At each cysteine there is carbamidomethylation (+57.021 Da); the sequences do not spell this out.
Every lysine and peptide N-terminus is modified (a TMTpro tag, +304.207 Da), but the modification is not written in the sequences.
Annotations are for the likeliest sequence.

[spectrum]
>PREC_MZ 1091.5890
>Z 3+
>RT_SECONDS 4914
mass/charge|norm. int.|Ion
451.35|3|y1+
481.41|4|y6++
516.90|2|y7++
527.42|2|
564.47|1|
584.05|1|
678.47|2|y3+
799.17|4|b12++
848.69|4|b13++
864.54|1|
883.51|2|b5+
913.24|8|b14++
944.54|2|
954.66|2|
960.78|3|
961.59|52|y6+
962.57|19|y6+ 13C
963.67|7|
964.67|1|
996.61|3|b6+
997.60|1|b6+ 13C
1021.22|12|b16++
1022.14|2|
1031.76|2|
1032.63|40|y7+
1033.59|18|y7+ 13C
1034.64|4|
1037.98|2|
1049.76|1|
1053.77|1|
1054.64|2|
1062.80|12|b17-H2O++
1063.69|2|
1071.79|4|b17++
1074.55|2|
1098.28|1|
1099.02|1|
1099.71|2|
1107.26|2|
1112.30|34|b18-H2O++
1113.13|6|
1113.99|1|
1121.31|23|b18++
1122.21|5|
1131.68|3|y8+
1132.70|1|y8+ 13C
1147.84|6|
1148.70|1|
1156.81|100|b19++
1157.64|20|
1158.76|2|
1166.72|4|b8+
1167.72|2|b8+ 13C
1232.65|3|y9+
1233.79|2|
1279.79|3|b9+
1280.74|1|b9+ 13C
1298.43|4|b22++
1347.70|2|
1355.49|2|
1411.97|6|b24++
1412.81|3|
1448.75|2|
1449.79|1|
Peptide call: HNVEVLGILSDDVETDTVAPGENLK (almost certain)
Chemical formula: C130[13C]14H236N32[15N]4O49; Explained intensity: 79%; Bonds covered: 13 of 24; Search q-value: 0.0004; Protein: Eukaryotic peptide chain release factor GTP-binding subunit ERF3A (GSPT1, P15170); Position in protein: 339-363

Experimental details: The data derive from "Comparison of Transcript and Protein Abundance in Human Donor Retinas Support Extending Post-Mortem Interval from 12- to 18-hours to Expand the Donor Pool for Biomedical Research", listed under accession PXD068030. The sample comes from Homo sapiens. Conditions of this sample: material: retina (macular punch inferior to fovea); mixed in multiplex: post-mortem interval 12 h and 18 h, 7 donors; fraction: high pH fraction 22% acetonitrile. Enzyme used for proteolysis: trypsin. MS2 spectra: CID, acquired on Orbitrap Eclipse. Fragment masses are of low resolution, good to about 0.5 m/z.